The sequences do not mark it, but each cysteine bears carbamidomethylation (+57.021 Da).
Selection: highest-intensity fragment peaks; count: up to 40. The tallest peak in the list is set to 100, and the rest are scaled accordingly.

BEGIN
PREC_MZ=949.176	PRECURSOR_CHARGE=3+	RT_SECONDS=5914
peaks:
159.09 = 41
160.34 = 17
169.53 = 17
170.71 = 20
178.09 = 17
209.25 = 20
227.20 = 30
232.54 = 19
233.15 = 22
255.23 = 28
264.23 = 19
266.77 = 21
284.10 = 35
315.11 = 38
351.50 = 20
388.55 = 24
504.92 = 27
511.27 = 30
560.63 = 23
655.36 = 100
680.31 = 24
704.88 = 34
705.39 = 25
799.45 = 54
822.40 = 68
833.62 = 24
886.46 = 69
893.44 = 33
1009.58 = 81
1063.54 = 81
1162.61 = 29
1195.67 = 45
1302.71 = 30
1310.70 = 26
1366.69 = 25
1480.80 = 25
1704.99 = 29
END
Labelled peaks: 159.09 = Imm-W, 511.27 = int(PIWN), 655.36 = b11^2, 704.88 = b12^2, 799.45 = b7, 822.40 = y8, 886.46 = y10-CH4SO, 893.44 = y9, 1009.58 = b9, 1063.54 = y11, 1162.61 = y12, 1195.67 = b10, 1302.71 = y14-CH4SO, 1366.69 = y14
Top hit: VRPTIMTPIWNVAGFVLGAGTALM(ox)GEK
Estimated probability: 90%
Calculated mass: 2844.5030 Da
Explained intensity: 57%
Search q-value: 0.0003
Protein match: 5-demethoxyubiquinone hydroxylase, mitochondrial (Coq7, Q9W3W4)
Position in protein: 109-135
Species: Drosophila melanogaster
Measured neutral mass: 2844.506 Da
Residues the ladder does not order: V1-T7, P8-I9, G14-F15, L17-G18, G20-K27

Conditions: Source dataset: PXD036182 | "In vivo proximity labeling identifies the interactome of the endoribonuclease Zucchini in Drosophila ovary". organism=Drosophila melanogaster. Recorded for this sample: material: ovary; extract: streptavidin-enriched biotinylated peptides. The enzyme used for digestion was trypsin. Fragment spectra were generated by HCD and measured on Orbitrap Eclipse.